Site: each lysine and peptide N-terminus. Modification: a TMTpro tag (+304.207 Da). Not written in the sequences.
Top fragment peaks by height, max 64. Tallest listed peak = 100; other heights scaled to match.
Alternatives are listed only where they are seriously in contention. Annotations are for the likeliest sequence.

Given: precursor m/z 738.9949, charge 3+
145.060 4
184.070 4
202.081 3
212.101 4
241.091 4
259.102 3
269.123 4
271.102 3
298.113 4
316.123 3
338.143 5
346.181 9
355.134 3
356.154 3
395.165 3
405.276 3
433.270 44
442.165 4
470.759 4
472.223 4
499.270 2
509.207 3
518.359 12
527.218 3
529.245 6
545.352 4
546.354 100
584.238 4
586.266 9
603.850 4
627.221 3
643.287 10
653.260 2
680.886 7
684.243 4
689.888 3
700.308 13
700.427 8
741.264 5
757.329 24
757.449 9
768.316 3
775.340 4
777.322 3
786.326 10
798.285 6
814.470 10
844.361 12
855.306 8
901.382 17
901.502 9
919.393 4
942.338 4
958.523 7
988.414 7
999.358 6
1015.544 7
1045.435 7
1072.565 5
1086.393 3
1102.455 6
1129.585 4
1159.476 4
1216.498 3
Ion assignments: y4 at 346.18, y7 at 627.22, y8 at 684.24, y9 at 741.26, y10 at 798.29, y11 at 855.31, y12 at 942.34, y13 at 999.36, y14 at 1086.39, b1 at 433.27, b2 at 546.35, b4 at 700.43, b5 at 757.45, b6 at 814.47, b7 at 901.50, b8 at 958.52, b9 at 1015.54, b10 at 1072.57, b11 at 1129.59, y6-H3PO4 at 472.22, y7-H3PO4 at 529.25, y8-H3PO4 at 586.27, y9-H3PO4 at 643.29, y10-H3PO4 at 700.31, y11-H3PO4 at 757.33, y12-H3PO4 at 844.36, y13-H3PO4 at 901.38, y14-H3PO4 at 988.41, y15-H3PO4 at 1045.44, y16-H3PO4 at 1102.46, y17-H3PO4 at 1159.48, y18-H3PO4 at 1216.50, y23-H3PO4 2+ at 786.33, a1 at 405.28, a2 at 518.36, internal GS at 145.06, internal GGS-H2O at 184.07, internal GGS at 202.08, internal PGG at 212.10, internal GGGS at 259.10, internal PGGG at 269.12, internal PGGGS at 356.15
Proposed peptide: QIPGGGSGGGGSGSGGGGGGS(ph)GGGR [98%]
Modifications: phosphorylation on S21; Theoretical neutral mass: 2213.9736 Da; Error: -4.8 ppm; Bonds covered: 18 of 24

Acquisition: Recorded for this sample: fraction: 5. Digested with trypsin. The peptide ions were fragmented by HCD.